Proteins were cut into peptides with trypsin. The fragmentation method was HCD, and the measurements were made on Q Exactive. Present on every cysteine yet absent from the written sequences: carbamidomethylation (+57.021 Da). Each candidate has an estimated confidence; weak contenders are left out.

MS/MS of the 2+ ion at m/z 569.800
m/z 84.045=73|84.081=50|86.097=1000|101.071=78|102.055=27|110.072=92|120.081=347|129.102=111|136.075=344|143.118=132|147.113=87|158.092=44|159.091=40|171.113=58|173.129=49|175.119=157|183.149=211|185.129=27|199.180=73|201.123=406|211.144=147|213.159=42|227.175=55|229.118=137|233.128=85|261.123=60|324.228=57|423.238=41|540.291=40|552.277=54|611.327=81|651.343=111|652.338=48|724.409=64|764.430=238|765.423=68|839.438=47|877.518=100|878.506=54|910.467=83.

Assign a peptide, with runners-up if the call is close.
DLADIAAFFR (0.99)

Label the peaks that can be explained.
imm L/I at 86.097 | a2 at 201.123 | imm F at 120.081 | y1 at 175.119 | b2 at 229.118 | y8 at 910.467 | y5 at 611.327 | y6 at 724.409 | y7 at 839.438 | y1-NH3 at 158.092 | y4 at 540.291 | int(LA) at 185.129

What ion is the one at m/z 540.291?
m/z: 540.291 | Ion: y4 | Description: the last 4 residues (AFFR), charge 1+